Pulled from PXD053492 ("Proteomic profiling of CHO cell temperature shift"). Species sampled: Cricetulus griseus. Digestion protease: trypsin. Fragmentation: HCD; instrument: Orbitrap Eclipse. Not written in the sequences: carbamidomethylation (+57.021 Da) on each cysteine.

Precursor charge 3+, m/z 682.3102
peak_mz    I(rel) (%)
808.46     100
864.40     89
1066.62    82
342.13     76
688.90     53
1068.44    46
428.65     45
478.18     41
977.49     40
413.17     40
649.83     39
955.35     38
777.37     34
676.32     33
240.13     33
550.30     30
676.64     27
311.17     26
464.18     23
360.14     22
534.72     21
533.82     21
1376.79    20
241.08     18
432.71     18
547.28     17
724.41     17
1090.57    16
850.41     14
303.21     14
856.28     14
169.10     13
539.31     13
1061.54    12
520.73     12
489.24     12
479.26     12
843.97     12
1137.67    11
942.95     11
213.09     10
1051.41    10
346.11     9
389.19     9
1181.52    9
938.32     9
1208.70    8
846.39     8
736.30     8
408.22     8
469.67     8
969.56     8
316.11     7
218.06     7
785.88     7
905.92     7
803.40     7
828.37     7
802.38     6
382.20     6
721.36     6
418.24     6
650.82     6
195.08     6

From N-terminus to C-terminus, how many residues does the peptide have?
17 residues long.

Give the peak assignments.
y2 +RK = 303.21, y3 +D = 418.24, y4 +E = 547.28, y5 +E = 676.32, y6 +T = 777.37, y6^2+ = 389.19, y7 +S = 864.40, y7^2+ = 432.71, y8 +L = 977.49, y8^2+ = 489.24, y9 +L = 1090.57, y12^2+ +HDV = 721.36, y13^2+ +E = 785.88, y14^2+ +E = 850.41, y16^2+ +GQ = 942.95, b2 +CG = 218.06, b3 +Q = 346.11, b7 = 856.28, b7^2+ = 428.65, b8 +V = 955.35, b8^2+ = 478.18, b9 +L = 1068.44, b9^2+ = 534.72, b10 +L = 1181.52, y7-H2O = 846.39, y15-NH3^2+ = 905.92, b8-NH3 = 938.32, b8-NH3^2+ = 469.67, b9-NH3 = 1051.41, parent-NH3^3+ = 676.64, int TEE-H2O = 342.13, int TEE = 360.14

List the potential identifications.
CGQEEHDVLLSTEEDRK - 99%

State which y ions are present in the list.
y2, y3, y4, y5, y6, y7, y8, y9, y12, y13, y14 and y16.

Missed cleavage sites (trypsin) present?
Uncut after R16; total 1.

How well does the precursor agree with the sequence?
Theoretical m/z = 682.3129, thus error = -3.9 ppm.

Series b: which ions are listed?
b2, b3, b7, b8, b9 and b10.